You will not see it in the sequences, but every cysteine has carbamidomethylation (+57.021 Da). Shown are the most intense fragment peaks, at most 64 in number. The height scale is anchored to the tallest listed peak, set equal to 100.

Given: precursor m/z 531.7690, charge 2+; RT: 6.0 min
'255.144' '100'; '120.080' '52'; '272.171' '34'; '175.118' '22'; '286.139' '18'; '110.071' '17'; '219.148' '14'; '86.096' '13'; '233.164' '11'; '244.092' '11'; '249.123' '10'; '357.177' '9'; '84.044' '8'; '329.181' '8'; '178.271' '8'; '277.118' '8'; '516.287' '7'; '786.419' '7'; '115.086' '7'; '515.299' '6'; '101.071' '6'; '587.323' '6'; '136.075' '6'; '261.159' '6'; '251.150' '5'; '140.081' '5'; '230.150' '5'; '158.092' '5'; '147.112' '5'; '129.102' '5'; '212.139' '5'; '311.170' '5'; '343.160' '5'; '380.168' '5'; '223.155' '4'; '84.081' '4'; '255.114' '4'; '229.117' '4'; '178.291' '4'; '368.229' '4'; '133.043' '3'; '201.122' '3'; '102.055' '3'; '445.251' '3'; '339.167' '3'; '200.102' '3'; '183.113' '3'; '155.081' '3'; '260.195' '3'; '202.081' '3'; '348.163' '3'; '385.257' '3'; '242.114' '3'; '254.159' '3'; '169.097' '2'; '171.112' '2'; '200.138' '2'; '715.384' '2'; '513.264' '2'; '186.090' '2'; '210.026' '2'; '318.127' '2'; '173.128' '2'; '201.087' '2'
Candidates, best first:
1) FEAQAAAQAR (90%)
Modifications: none | Molecular formula: C45H71N15O15 | Calculated mass: 1061.5254 Da | Error: -1.8 ppm | Matched intensity: 26% | Cleavages seen: 6 of 9 | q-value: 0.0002 | Species: Homo sapiens | Precursor neutral mass: 1061.523 Da | Cleavage: one end was not made by the enzyme
Peak annotations: 175.118 -> y1 | 445.251 -> y4 | 516.287 -> y5 | 587.323 -> y6 | 715.384 -> y7 | 786.419 -> y8 | 277.118 -> b2 | 158.092 -> y1-17 | 249.123 -> a2 | 84.044 -> imm E-18 | 101.071 -> imm Q | 102.055 -> imm E | 120.080 -> imm F

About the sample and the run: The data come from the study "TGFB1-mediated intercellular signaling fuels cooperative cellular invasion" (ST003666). Biological source: Homo sapiens. Conditions of this sample: material: conditioned medium; strain: follower subpopulation. Protease for the digest: trypsin. The fragmentation method was HCD, and the measurements were made on Thermo Orbitrap Fusion Lumos Tribrid.